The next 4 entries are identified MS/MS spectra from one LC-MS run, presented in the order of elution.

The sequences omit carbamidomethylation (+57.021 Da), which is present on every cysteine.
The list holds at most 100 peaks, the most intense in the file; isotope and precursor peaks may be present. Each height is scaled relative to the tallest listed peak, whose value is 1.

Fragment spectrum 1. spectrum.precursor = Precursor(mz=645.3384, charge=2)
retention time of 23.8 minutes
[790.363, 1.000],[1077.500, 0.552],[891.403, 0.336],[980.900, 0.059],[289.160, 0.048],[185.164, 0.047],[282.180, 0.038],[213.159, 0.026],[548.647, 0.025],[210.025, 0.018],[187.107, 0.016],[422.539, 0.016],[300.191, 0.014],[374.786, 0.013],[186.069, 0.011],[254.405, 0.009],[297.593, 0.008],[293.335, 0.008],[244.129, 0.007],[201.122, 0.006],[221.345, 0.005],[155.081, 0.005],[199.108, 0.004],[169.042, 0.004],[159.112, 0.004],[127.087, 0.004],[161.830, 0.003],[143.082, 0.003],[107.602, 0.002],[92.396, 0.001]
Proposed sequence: IVSVTPTSTDGGR
Estimated confidence: very likely
Theoretical neutral mass: 1288.6623 Da
Organism: Clavibacter nebraskensis
Ion assignments:
mz,ion
289.160,y3+
790.363,y8+
891.403,y9+
1077.500,y11+
213.159,b2+
300.191,b3+
282.180,b3-H2O+
185.164,a2+
159.112,VS-CO internal
187.107,VS internal
199.108,TP internal
201.122,VT internal

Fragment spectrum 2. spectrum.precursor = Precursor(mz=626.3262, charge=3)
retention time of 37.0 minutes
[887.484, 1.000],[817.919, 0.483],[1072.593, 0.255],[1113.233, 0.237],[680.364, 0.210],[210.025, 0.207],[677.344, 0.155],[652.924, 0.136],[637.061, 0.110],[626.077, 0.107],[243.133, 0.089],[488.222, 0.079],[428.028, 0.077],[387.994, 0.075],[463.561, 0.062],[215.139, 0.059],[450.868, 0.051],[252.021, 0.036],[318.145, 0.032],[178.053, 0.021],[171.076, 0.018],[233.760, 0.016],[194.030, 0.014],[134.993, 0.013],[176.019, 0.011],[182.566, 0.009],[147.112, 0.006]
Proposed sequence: LEFQTGEGKPLASVGSEK
Estimated confidence: very likely
Theoretical neutral mass: 1875.9578 Da
Organism: Clavibacter nebraskensis
Ion assignments:
mz,ion
147.112,y1+
677.344,y7+
887.484,y9+
1072.593,y11+
817.919,y16++
243.133,b2+
215.139,a2+

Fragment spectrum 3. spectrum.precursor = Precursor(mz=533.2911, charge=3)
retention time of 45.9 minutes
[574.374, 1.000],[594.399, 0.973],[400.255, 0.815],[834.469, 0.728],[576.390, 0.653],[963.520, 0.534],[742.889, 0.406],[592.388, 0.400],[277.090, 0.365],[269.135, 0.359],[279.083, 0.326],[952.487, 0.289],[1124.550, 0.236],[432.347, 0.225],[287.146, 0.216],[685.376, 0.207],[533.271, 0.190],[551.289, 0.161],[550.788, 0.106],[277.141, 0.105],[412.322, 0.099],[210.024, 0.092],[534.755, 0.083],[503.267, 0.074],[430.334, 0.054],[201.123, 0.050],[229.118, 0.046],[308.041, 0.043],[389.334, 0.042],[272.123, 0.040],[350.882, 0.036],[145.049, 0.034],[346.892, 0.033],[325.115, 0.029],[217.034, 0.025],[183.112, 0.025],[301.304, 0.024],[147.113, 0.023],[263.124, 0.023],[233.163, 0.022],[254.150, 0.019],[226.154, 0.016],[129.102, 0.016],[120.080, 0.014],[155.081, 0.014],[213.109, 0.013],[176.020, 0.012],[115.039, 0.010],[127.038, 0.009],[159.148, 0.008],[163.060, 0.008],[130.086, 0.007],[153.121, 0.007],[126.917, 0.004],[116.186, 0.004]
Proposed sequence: IDGVLHEFSTVPGVK
Estimated confidence: near certain
Theoretical neutral mass: 1596.8512 Da
Organism: Clavibacter nebraskensis
Ion assignments:
mz,ion
147.113,y1+
400.255,y4+
834.469,y8+
963.520,y9+
550.788,y10++
685.376,y13++
742.889,y14++
229.118,b2+
129.102,y1-H2O+
130.086,y1-NH3+
201.123,a2+
254.150,VPG internal
272.123,DGV internal
120.080,imm F

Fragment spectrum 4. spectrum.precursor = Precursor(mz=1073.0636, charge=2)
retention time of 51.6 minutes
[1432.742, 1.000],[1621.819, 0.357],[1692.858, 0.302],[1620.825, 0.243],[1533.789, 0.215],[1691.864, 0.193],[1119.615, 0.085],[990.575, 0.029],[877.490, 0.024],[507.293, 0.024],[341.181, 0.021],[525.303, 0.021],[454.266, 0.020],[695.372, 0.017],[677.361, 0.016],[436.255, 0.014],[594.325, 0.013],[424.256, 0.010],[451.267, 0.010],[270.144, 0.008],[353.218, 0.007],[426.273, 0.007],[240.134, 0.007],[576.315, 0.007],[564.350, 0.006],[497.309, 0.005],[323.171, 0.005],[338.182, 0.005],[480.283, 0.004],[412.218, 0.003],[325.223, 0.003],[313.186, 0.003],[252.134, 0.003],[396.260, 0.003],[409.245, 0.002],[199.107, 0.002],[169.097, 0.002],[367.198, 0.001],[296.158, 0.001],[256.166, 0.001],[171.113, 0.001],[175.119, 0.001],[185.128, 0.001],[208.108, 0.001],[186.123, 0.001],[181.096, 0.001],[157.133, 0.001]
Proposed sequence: TPAALASTPTDEIQNAIIYR
Estimated confidence: very likely
Theoretical neutral mass: 2144.1113 Da
Organism: Clavibacter nebraskensis
Ion assignments:
mz,ion
175.119,y1+
338.182,y2+
451.267,y3+
564.350,y4+
877.490,y7+
990.575,y8+
1119.615,y9+
1432.742,y12+
1533.789,y13+
1620.825,y14+
1691.864,y15+
199.107,b2+
270.144,b3+
341.181,b4+
454.266,b5+
525.303,b6+
181.096,b2-H2O+
252.134,b3-H2O+
323.171,b4-H2O+
436.255,b5-H2O+
507.293,b6-H2O+
594.325,b7-H2O+
695.372,b8-H2O+
171.113,a2+
313.186,a4+
426.273,a5+
497.309,a6+
157.133,AL-CO internal
169.097,PA internal
185.128,AL internal
240.134,PAA internal
256.166,AAL internal
353.218,PAAL internal
424.256,PAALA internal
1621.819,y14+ M+1
1692.858,y15+ M+1

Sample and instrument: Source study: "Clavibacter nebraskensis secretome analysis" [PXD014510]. The biological source of the sample is Clavibacter nebraskensis NCPPB 2581. Sample details: material: bacterial secretome; strain: DOAB232 (weakly aggressive); medium: tomato xylem sap (non-host). Digested with trypsin. Data acquired on Q Exactive.